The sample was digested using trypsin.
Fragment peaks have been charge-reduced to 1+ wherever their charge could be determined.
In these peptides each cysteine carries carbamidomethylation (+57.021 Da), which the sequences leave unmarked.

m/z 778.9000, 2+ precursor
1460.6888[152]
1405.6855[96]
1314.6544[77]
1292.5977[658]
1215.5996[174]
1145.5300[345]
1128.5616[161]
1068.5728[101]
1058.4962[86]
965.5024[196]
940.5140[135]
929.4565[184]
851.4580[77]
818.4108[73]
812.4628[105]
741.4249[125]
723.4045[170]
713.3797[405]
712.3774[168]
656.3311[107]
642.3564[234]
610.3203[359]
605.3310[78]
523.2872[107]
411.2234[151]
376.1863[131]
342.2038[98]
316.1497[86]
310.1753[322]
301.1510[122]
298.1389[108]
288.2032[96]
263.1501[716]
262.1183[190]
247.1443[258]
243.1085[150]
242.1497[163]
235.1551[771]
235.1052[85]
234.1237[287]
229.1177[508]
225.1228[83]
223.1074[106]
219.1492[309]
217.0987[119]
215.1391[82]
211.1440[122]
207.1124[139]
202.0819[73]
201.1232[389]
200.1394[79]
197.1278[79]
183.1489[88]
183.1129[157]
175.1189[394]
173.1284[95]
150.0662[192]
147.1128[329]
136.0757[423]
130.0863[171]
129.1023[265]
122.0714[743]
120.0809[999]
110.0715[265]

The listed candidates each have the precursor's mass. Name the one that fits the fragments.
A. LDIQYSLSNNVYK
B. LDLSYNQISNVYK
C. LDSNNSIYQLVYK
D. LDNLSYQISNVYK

It is B, LDLSYNQISNVYK.

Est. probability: 99%
Marked peaks: y1 (147.1128), y2 (310.1753), y4 (523.2872), y5 (610.3203), y6 (723.4045), y7 (851.4580), y8 (965.5024), y9 (1128.5616), y10 (1215.5996), b2 (229.1177), b3 (342.2038), y1-H2O (129.1023), y1-NH3 (130.0863), y11-NH3++ (656.3311), b4-H2O (411.2234), a2 (201.1232), int. DLS-H2O (298.1389), int. SNV (301.1510), int. DLS (316.1497), imm(Y) (136.0757)